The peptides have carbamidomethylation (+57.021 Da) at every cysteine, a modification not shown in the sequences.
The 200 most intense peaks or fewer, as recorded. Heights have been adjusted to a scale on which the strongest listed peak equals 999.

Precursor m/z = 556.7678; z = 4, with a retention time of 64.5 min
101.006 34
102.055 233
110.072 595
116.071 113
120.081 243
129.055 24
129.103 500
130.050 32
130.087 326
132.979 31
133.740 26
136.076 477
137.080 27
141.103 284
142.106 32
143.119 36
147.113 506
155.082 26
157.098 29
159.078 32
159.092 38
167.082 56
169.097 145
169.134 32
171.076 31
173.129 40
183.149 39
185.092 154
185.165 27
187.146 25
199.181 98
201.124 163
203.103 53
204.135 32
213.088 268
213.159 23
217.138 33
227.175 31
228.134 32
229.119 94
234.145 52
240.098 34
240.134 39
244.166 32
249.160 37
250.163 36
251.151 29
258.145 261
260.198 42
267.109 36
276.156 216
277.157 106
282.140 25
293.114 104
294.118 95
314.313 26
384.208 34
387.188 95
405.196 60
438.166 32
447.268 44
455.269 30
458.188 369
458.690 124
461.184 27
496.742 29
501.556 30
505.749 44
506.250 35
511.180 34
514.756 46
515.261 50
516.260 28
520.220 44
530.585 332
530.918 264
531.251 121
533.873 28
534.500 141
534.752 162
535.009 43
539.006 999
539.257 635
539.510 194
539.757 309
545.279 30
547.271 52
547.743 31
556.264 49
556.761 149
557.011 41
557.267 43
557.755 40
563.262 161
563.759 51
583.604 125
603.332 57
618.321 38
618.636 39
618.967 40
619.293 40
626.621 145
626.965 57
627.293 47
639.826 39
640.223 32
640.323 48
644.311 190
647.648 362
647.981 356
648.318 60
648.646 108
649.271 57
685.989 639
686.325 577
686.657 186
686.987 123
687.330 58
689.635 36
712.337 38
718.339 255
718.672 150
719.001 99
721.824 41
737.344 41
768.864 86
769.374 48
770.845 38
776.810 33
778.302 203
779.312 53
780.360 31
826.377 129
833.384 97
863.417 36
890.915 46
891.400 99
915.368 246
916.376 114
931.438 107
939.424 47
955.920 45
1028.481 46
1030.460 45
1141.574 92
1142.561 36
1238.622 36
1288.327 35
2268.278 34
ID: APDSTLRSPSSPIHEEDEEK (confidence 99%)
PTMs: none | Formula: C92H146N26O38 | Monoisotopic mass: 2223.0291 Da | Bonds covered: 12 of 19 | Neutral mass: 2223.042 Da
Fragment assignments:
  539.006 y19++++
  685.989 y18+++
  539.257 y19++++ isotope
  110.072 immonium H
  686.325 y18+++ isotope
  147.113 y1
  129.103 y1-H2O
  458.188 y7++
  647.648 y17+++
  647.981 y17+++ isotope
  130.087 y1-NH3
  539.757 y19++++ 3rd isotope
  141.103 a2
  258.145 y2-H2O
  718.339 y19+++
  915.368 y7
  102.055 immonium E
  276.156 y2
  778.302 y6
  539.510 y19++++ 2nd isotope
  686.657 y18+++ 2nd isotope
  563.262 y9++
  718.672 y19+++ isotope
  169.097 b2
  458.690 y7++ isotope
  686.987 y18+++ 3rd isotope
  916.376 y7 isotope
  719.001 y19+++ 2nd isotope
  387.188 y3-H2O
  648.318 y17+++ 2nd isotope
  405.196 y3
  649.271 y5
  203.103 y3++
  779.312 y6 isotope
  563.759 y9++ isotope
  1028.481 y18++
  1030.460 b19-H2O++
  520.220 y4
  618.967 y16+++ isotope
  618.636 y16+++
  511.180 int(HEED)
  142.106 a2 isotope

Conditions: The biological source of the sample is Homo sapiens. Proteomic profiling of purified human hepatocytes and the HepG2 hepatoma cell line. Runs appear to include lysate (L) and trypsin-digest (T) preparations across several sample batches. Sample conditions: method: Q Exactive, LC-MS/MS. Proteins were subjected to digestion with trypsin. These are HCD spectra.